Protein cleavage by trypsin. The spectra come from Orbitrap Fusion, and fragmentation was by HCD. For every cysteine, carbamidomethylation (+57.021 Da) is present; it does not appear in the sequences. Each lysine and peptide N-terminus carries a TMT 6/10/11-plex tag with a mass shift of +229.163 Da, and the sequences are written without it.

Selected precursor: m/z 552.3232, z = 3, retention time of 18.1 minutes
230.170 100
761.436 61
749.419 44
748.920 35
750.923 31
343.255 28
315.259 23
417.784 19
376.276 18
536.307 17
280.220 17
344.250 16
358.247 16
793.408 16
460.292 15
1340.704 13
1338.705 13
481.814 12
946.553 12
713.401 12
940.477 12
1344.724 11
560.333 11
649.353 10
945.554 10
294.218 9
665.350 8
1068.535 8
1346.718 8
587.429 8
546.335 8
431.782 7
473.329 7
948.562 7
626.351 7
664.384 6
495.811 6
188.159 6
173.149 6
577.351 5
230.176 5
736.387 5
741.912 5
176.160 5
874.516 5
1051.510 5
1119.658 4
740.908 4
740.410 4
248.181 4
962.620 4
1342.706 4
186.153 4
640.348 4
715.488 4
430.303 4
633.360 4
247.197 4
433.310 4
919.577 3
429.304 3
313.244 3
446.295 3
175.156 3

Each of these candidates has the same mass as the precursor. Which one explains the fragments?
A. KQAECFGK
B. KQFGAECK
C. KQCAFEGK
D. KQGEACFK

Option B. The b and y ion matches total 9 for A, 18 for B, 9 for C and 8 for D.

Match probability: 99%
Explained peaks: 230.170: whole tag | 294.218: b1 2+ | 358.247: b2 2+ | 376.276: y1 | 431.782: b3 2+ | 460.292: b4 2+ | 495.811: b5 2+ | 536.307: y2 | 560.333: b6 2+ | 587.429: b1 | 640.348: b7 2+ | 665.350: y3 | 715.488: b2 | 736.387: y4 | 793.408: y5 | 919.577: b4 | 940.477: y6 | 1051.510: y7-NH3 | 1068.535: y7 | 1119.658: b6